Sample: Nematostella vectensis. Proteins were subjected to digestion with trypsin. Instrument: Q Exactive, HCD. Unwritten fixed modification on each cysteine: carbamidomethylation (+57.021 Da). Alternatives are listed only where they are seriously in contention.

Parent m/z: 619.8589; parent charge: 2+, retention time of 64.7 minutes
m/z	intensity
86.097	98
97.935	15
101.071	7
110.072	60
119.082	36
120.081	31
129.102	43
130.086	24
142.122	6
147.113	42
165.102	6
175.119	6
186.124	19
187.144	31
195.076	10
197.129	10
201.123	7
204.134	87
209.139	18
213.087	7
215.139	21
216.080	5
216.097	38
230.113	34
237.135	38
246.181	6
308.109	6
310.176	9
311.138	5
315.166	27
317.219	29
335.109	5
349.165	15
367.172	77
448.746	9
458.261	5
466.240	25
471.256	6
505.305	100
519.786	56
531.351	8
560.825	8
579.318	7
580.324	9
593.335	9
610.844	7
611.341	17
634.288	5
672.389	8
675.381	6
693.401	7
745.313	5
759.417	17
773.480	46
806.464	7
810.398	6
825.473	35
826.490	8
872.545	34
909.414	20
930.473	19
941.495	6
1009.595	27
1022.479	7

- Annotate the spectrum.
  y1 +K 147.113 | y2 +G 204.134 | y3 +I 317.219 | y5 +TL 531.351 | y7 +IE 773.480 | y8 +V 872.545 | y9 +H 1009.595 | y9^2 505.305 | b2 +TQ 230.113 | b3 +H 367.172 | b4 +V 466.240 | y1-18 129.102 | y1-17 130.086 | y2-18 186.124 | y10-17^2 560.825 | b2-17 213.087 | b3-18 349.165 | prec-17^2 611.341 | internal-TL-28 187.144 | internal-TL-18 197.129 | internal-HV-28 209.139 | internal-TL 215.139 | internal-HV 237.135 | imm(L/I) 86.097 | imm(Q) 101.071 | imm(H) 110.072

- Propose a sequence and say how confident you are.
  TQHVIETLIGK
Probability: 0.99

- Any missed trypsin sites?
  No site was missed.